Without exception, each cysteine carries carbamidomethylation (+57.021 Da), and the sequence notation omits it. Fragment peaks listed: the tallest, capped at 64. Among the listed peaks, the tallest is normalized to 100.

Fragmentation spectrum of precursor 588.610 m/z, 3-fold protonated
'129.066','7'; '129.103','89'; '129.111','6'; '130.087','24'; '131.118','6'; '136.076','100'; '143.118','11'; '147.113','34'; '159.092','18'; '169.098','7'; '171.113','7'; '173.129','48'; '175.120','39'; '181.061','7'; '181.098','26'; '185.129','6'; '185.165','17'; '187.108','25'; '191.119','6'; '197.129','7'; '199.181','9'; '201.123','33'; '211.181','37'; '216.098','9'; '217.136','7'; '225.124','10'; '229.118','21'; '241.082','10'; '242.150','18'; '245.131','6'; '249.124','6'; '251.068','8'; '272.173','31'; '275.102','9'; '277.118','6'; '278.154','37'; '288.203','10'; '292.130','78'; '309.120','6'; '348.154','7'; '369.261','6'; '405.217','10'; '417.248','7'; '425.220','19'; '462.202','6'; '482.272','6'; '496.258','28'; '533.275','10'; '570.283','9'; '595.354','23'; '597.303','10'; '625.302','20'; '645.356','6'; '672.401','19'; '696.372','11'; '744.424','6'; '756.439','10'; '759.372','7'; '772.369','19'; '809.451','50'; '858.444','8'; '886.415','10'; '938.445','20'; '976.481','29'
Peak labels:
147.113 y1 +K
278.154 y2 +M
425.220 y3 +F
496.258 y4 +A
625.302 y5 +E
772.369 y6 +F
886.415 y7 +N
292.130 b2 +YQ
405.217 b3 +L
533.275 b4 +Q
129.103 y1-H2O
130.087 y1-NH3
275.102 b2-NH3
348.154 internal FEA
462.202 internal NFEA
136.076 Y immonium
ID: YQLQSQENFEAFMK at M+1 (strong)
Modifications: none; Monoisotopic mass: 1761.8032 Da; Share of listed intensity explained: 42%; Protein: Fatty acid-binding protein, liver (FABP1, P07148); Protein positions: 7-20; Species: Homo sapiens; Observed mass: 1762.808 Da (M+1 peak)

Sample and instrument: Sample species: Homo sapiens. The sample: material: colon mucosa biopsy (sigmoid); clinical group: ulcerative colitis (non-inflamed tissue); method: nanoLC C18, Q Exactive Plus, positive DDA, label-free. Digestion enzyme: trypsin. Ions fragmented via HCD.